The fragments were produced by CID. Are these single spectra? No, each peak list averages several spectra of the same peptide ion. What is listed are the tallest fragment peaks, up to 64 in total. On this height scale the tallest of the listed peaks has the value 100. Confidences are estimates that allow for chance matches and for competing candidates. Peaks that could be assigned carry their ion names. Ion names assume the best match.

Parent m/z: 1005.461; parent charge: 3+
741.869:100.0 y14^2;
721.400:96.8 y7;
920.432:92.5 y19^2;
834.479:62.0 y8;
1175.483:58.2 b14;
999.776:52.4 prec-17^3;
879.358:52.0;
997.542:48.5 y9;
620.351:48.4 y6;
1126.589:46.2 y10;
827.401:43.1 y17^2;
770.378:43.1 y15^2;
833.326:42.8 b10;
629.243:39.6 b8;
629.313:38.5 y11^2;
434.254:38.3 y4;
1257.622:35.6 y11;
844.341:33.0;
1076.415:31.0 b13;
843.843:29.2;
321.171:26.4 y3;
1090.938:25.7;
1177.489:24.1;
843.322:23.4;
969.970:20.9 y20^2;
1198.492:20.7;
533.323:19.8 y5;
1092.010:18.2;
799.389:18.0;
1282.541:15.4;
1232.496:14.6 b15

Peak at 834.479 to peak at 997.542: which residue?
A residue mass of 163.063, that of tyrosine (Y), matches the observed gap of 163.063.

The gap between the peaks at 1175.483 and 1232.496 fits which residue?
The residue matching the gap of 57.013 is glycine (G), residue mass 57.021.

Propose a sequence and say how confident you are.
GAGAADGEGFGDAVGEGGGPGAMEYLTSVLSSK
Reliability: 99%

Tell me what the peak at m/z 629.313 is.
m/z 629.313 is labelled y11^2, which refers to the last 11 residues (MEYLTSVLSSK), charge 2+.

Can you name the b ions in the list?
b8, b10, b13, b14 and b15.

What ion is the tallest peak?
The m/z 741.869 peak is y14^2, meaning the last 14 residues (PGAMEYLTSVLSSK), charge 2+.

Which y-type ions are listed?
y3, y4, y5, y6, y7, y8, y9, y10, y11, y14, y15, y17, y19 and y20.